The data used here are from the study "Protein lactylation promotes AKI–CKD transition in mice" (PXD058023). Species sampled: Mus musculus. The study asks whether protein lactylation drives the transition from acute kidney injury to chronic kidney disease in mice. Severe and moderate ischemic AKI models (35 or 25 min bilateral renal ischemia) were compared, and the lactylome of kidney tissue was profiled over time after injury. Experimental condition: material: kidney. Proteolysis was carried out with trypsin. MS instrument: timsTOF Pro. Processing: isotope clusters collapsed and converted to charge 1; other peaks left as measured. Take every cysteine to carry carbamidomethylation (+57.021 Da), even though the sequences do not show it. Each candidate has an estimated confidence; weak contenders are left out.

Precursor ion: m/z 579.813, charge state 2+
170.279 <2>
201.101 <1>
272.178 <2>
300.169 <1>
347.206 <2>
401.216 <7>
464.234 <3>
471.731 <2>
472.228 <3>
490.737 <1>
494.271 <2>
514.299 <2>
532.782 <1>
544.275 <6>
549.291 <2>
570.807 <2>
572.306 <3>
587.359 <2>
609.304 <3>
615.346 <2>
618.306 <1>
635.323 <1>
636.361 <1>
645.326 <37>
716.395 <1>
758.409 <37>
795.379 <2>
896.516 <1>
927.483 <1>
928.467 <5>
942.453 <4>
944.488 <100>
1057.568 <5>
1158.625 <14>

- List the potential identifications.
  TLWITSFYK
P(correct): 0.99

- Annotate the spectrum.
  int(LW): 300.169
b3: 401.216
y7-NH3²⁺: 464.234
b4: 514.299
y4: 544.275
precursor-H2O²⁺: 570.807
b5: 615.346
y5: 645.326
y6: 758.409
y7: 944.488
y8: 1057.568

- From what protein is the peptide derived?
  Amino acid transporter heavy chain SLC3A1 (Slc3a1, Q91WV7), residues 158 to 166.